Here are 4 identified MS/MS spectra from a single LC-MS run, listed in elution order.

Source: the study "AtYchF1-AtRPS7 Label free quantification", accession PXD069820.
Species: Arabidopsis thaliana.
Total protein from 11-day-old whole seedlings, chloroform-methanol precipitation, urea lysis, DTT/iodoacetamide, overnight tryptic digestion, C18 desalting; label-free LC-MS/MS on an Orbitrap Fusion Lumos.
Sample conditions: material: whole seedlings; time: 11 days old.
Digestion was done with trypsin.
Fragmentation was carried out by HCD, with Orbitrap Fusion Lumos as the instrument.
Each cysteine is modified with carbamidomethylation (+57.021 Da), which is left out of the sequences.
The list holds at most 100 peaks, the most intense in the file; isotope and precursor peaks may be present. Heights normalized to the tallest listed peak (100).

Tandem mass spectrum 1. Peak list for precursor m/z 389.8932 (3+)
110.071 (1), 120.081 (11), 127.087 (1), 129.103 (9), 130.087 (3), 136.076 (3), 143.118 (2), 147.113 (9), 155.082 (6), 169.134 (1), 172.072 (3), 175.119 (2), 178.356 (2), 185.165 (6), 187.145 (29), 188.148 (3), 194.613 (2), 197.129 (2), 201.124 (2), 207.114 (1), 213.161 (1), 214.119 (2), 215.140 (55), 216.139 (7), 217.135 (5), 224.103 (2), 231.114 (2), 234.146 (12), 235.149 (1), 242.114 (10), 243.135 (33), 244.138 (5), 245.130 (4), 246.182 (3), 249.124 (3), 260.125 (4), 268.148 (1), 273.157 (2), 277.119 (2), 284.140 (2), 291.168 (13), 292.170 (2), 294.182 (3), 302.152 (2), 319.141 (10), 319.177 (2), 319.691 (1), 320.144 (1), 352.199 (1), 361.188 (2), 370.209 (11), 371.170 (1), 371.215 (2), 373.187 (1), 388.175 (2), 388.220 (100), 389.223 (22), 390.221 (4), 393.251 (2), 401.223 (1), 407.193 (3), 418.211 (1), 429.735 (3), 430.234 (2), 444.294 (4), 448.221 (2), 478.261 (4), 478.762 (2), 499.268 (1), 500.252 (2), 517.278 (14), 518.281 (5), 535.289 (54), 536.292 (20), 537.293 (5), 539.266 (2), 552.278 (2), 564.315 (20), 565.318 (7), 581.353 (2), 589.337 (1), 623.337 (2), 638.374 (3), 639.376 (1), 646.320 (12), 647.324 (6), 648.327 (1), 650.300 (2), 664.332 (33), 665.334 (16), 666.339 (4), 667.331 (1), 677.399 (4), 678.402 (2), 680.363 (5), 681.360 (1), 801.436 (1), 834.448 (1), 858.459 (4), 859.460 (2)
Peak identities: y1 +R at 175.12 | y4 +GVL at 444.29 | y5 +H at 581.35 | y6 +G at 638.37 | y6 2+ at 319.69 | y7 +Y at 801.44 | y7 2+ at 401.22 | y8 +G at 858.46 | y8 2+ at 429.74 | y9 2+ +P at 478.26 | y9 3+ at 319.18 | b2 +VI at 213.16 | a2 at 185.17 | Imm-H at 110.07 | Imm-Y at 136.08 | y8 2+ M+1 at 430.23 | y9 2+ M+1 at 478.76 | y6 M+1 at 639.38 | y8 M+1 at 859.46
Best hit: VIPGYGHGVLR (high)
Order not fixed by the main ion series: V1-I2, G8-L10

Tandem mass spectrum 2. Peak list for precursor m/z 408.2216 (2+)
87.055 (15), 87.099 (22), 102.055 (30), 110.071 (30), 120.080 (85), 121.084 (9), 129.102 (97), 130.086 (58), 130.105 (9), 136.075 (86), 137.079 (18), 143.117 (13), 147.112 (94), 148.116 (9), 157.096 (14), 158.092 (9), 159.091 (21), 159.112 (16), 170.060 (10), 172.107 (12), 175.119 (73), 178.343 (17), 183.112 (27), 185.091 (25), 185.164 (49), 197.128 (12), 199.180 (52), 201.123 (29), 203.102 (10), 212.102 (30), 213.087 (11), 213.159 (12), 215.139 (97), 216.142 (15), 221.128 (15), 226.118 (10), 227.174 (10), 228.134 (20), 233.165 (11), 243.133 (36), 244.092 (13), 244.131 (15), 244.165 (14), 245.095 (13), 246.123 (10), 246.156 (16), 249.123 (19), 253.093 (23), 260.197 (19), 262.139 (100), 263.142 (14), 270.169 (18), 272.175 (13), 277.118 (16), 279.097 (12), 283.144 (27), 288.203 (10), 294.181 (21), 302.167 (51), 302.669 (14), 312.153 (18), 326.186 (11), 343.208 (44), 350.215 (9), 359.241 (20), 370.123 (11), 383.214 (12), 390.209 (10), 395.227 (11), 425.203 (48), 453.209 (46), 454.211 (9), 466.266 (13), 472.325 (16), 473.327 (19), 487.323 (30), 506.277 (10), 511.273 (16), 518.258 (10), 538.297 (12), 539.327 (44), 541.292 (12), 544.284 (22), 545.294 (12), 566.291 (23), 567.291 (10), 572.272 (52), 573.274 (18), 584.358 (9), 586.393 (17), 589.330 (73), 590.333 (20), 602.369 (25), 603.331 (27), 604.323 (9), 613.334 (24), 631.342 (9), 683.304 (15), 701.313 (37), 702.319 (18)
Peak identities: y1 +K at 147.11 | y2 +F at 294.18 | y3 +T at 395.23 | y4 +A at 466.27 | y5 +F at 613.33 | b2 +TT at 203.10 | y1-H2O at 129.10 | y1-NH3 at 130.09 | b2-H2O at 185.09 | Imm-F at 120.08 | Imm-F M+1 at 121.08 | y1-H2O M+1 at 130.11 | y1 M+1 at 148.12
Best hit: TTFATFK (high)
Order not fixed by the main ion series: none

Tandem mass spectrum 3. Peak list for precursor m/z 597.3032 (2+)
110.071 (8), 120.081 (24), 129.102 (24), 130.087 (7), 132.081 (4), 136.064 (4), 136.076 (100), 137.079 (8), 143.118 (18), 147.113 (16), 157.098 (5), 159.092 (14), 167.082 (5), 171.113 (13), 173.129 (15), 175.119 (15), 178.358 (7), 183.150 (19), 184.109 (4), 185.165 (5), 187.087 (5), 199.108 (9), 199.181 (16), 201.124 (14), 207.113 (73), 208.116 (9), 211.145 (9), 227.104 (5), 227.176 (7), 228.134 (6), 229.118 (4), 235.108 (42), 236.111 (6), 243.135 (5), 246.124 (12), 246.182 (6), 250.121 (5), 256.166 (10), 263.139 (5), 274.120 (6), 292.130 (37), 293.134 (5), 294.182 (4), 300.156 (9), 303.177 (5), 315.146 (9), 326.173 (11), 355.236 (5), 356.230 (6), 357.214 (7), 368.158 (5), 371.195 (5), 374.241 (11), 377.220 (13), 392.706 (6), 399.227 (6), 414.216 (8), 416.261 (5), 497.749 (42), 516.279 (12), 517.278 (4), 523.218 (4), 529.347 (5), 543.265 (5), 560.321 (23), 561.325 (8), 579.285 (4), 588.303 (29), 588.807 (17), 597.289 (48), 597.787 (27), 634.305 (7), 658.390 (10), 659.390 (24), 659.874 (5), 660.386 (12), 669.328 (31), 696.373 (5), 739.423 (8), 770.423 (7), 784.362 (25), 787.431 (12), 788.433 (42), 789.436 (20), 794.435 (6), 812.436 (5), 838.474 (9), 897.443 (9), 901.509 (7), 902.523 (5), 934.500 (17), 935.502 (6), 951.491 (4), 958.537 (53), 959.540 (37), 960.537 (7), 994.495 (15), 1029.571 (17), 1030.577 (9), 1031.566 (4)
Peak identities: y1 +R at 175.12 | y2 +Q at 303.18 | y3 +L at 416.26 | y4 +I at 529.35 | y5 +E at 658.39 | y6 +E at 787.43 | y7 +F at 934.50 | parent-H2O 2+ at 588.30 | Imm-F at 120.08 | parent-H2O 2+ M+1 at 588.81 | y7 M+1 at 935.50
Best hit: QMFEEILQR (high)
Order not fixed by the main ion series: Q1-M2

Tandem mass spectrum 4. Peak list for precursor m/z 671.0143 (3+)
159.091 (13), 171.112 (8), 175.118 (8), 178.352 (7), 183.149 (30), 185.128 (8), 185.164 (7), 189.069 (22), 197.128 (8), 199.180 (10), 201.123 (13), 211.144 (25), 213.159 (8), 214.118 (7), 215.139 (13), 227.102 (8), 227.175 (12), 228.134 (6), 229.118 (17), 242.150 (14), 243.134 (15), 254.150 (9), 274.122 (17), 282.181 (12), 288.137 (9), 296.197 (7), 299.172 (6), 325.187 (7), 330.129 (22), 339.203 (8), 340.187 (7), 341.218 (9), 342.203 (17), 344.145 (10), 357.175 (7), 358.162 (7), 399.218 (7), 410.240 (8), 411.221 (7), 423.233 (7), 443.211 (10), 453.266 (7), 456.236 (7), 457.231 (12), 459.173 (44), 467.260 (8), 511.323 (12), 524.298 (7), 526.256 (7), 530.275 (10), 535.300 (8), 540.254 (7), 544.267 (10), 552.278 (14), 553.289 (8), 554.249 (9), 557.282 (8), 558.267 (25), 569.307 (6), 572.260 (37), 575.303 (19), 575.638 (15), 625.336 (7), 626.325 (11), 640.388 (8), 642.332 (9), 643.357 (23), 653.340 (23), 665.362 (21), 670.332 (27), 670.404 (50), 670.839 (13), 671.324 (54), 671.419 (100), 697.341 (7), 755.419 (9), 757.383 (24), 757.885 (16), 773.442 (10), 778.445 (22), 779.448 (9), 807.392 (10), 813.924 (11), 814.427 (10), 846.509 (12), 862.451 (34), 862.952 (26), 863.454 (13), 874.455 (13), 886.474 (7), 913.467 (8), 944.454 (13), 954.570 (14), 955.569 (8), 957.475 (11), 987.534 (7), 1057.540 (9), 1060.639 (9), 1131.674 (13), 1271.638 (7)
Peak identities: y7 at 807.39 | y8 +H at 944.45 | y9 +L at 1057.54 | y11 +DV at 1271.64 | y13 2+ +LE at 757.38 | y14 2+ +L at 813.92 | y15 2+ +P at 862.45 | y15 3+ at 575.30 | b2 +MG at 189.07 | b3 +V at 288.14 | y15 3+ M+1 at 575.64 | y13 2+ M+1 at 757.89 | y14 2+ M+1 at 814.43 | y15 2+ M+1 at 862.95 | y15 2+ M+2 at 863.45
Best hit: MGVPLLEDVLHSMEEAIK (high)
Order not fixed by the main ion series: M1-G2, L6-E7, D8-V9, S12-K18